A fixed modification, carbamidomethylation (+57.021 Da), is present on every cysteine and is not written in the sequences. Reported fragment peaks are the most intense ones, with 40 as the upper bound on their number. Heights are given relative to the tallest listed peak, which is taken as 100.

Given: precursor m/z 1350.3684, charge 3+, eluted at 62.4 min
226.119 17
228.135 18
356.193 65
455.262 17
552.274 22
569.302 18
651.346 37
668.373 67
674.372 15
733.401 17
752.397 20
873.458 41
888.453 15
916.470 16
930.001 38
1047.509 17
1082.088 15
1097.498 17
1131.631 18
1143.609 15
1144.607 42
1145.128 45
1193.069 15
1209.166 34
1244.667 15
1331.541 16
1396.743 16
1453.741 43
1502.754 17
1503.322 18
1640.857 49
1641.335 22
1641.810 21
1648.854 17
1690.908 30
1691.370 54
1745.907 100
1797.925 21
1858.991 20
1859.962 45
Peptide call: LNQVNVTFQ(deam)VDTASDSPFLILPLTFYHVVDETSPLK
Chance of being right: 85%
Competing matches: none close
Mods: deamidation on Q9
Elemental formula: C187H286N42O58
Calculated mass: 4048.0721 Da
Matched intensity: 58%
Protein: ATP-sensitive inward rectifier potassium channel 10 (KCNJ10, P78508)
Residues: 231-266
Species: Homo sapiens
What each peak is:
226.119 17 unassigned
228.135 18 b2
356.193 65 b3
455.262 17 b4
552.274 22 b5-NH3
569.302 18 b5
651.346 37 b6-NH3
668.373 67 b6
674.372 15 y6
733.401 17 unassigned
752.397 20 b7-NH3
873.458 41 y15++
888.453 15 unassigned
916.470 16 unassigned
930.001 38 y16++
1047.509 17 unassigned
1082.088 15 unassigned
1097.498 17 unassigned
1131.631 18 unassigned
1143.609 15 unassigned
1144.607 42 b10
1145.128 45 unassigned
1193.069 15 unassigned
1209.166 34 unassigned
1244.667 15 unassigned
1331.541 16 unassigned
1396.743 16 unassigned
1453.741 43 unassigned
1502.754 17 unassigned
1503.322 18 unassigned
1640.857 49 y29++
1641.335 22 unassigned
1641.810 21 unassigned
1648.854 17 y14
1690.908 30 unassigned
1691.370 54 y30++
1745.907 100 y15
1797.925 21 y32++
1858.991 20 y16
1859.962 45 unassigned

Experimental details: The sample was sourced from Homo sapiens. The sample was digested using trypsin. Dissociation method: HCD.